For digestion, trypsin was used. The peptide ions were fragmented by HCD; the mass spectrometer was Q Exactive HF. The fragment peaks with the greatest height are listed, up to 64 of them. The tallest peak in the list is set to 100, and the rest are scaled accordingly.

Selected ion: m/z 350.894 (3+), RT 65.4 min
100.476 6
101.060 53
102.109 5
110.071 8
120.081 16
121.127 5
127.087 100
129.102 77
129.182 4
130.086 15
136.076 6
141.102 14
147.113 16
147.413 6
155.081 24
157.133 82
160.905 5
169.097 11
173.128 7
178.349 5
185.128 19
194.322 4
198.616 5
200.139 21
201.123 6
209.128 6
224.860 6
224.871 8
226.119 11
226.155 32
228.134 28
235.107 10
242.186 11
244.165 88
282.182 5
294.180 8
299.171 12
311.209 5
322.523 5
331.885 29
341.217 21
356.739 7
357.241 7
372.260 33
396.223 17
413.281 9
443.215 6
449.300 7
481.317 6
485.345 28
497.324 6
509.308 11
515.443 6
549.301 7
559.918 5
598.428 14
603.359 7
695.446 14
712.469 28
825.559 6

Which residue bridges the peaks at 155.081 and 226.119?
The observed gap, 71.038, agrees with the residue mass of alanine (A), 71.037.

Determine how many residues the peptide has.
Residues: 10.

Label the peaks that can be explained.
127.09 [a2] | 129.10 [y1-H2O] | 130.09 [y1-NH3] | 147.11 [y1] | 155.08 [b2] | 226.12 [b3] | 226.16 [y2-H2O] | 244.17 [y2] | 282.18 [int. PAL] | 299.17 [int. ALN] | 331.89 [y9^3+] | 341.22 [int. LNL] | 356.74 [y6^2+] | 372.26 [y3] | 396.22 [int. PALN] | 413.28 [y7^2+] | 485.35 [y4] | 497.32 [y9^2+] | 509.31 [int. PALNL] | 549.30 [b6-NH3] | 598.43 [y5] | 695.45 [y6-NH3] | 712.47 [y6] | 825.56 [y7]

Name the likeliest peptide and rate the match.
{"GPALNLLKPK": 0.99}